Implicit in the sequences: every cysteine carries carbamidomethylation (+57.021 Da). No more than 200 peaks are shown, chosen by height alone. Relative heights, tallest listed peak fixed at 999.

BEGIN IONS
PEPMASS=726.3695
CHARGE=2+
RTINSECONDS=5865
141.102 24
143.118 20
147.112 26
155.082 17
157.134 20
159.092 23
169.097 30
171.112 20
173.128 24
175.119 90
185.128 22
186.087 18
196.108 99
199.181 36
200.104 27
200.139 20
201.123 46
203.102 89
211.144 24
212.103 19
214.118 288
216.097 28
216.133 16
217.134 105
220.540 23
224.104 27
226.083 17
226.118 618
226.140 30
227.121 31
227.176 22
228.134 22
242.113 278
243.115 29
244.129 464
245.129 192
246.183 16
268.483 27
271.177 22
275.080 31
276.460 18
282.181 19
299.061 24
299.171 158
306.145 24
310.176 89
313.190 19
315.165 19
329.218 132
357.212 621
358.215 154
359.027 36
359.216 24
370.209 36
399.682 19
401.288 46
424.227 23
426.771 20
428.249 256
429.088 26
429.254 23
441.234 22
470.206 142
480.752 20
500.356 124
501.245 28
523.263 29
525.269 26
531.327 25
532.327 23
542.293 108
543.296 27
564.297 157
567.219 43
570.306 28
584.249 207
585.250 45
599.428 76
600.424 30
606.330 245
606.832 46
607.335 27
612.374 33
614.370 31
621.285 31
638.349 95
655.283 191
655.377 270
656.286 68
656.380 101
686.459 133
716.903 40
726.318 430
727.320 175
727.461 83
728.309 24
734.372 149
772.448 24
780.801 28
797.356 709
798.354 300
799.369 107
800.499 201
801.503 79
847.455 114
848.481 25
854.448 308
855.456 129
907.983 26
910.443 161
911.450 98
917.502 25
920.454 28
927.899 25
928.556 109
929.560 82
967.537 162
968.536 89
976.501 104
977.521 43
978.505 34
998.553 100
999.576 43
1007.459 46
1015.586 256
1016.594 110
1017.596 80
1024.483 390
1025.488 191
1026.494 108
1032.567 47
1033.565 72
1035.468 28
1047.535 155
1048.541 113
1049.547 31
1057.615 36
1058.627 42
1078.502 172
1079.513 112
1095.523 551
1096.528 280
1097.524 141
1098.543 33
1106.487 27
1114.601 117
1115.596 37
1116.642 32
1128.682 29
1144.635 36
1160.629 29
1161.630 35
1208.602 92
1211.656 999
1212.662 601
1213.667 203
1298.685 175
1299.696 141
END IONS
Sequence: (+43.01)-SLIANLAAANCYK (prob. 99%)
Modified residues: carbamylation on the N-terminus | Elemental formula: C62H102N18O20S | Precursor error: +0.4 ppm | Species: Homo sapiens | Observed mass: 1450.724 Da | Stretches of unproven order: S1-L2
Identified fragments:
mz,ion
147.112,y1
157.134,internal IA-CO
185.128,internal IA
186.087,internal AN
199.181,internal LI-CO
200.139,internal NL-CO
214.118,internal AAA
216.133,a2
226.118,b2-H2O
227.121,b2-H2O M+1
227.176,internal LI
228.134,internal NL
244.129,b2
245.129,b2 M+1
275.080,internal NC
299.171,internal IAN
310.176,y2
329.218,a3
357.212,b3
358.215,b3 M+1
359.216,b3 M+2
370.209,internal ANLA
428.249,b4
429.254,b4 M+1
470.206,y3
525.269,b5-NH3
542.293,b5
543.296,b5 M+1
567.219,y4-NH3
584.249,y4
585.250,y4 M+1
638.349,b6-NH3
655.283,y5
655.377,b6
656.286,y5 M+1
656.380,b6 M+1
797.356,y7
798.354,y7 M+1
910.443,y8
911.450,y8 M+1
1007.459,y9-NH3
1024.483,y9
1025.488,y9 M+1
1026.494,y9 M+2
1078.502,y10-NH3
1079.513,y10-NH3 M+1
1095.523,y10
1096.528,y10 M+1
1097.524,y10 M+2
1208.602,y11

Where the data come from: The sample material stems from Homo sapiens. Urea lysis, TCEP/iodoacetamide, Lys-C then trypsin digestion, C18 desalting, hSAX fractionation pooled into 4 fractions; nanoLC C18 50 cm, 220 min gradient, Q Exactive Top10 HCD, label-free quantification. The sample: strain: NB4; material: cells; medium: RPMI-1640; method: label-free nanoLC-MS/MS, Q Exactive, Top10 HCD. Protein digestion was performed with trypsin. Fragmentation = HCD.